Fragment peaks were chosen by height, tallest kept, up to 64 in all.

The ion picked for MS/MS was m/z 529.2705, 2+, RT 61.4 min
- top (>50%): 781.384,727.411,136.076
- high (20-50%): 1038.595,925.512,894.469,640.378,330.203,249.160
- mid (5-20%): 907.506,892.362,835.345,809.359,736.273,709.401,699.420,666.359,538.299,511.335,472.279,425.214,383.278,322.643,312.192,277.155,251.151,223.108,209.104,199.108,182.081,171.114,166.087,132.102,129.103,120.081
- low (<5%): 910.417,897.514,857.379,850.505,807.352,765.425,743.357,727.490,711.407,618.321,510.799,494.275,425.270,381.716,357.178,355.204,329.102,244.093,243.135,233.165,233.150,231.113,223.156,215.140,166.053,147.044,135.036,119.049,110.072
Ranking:
1. YLDQISRY [99%]
Elemental formula: C48H72N12O15; Precursor error: +2.3 ppm; Share of listed intensity explained: 39%; Bonds covered: 6 of 7; Organism: Homo sapiens; Residues whose order the peaks leave open: S6-R7
Assignments: imm(Y) (136.076), y1 (182.081), a2 (249.160), b2 (277.155), int LDQ (357.178), y3 (425.214), y4 (538.299), y5 (666.359), y6 (781.384), y7 (894.469)
Further peaks fit a co-eluting peptide: RLIQESPTL, charge 2, m/z 528.81; its peaks: y1 (132.102), y2 (233.150), y3 (330.203), b3 (383.278), b4 (511.335), b5 (640.378), b6 (727.411), b8 (925.512)

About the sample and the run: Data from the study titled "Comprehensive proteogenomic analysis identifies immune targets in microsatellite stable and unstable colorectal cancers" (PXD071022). Material from Homo sapiens was analysed. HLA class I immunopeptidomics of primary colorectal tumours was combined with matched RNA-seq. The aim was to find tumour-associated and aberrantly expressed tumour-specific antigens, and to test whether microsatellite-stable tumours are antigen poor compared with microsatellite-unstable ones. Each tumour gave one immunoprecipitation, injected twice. Sample details: material: primary tumor tissue (colon); clinical group: colorectal adenocarcinoma; extract: HLA class I peptides (W6/32 immunoprecipitation). Digestion enzyme: none used. These spectra were measured on Orbitrap Ascend.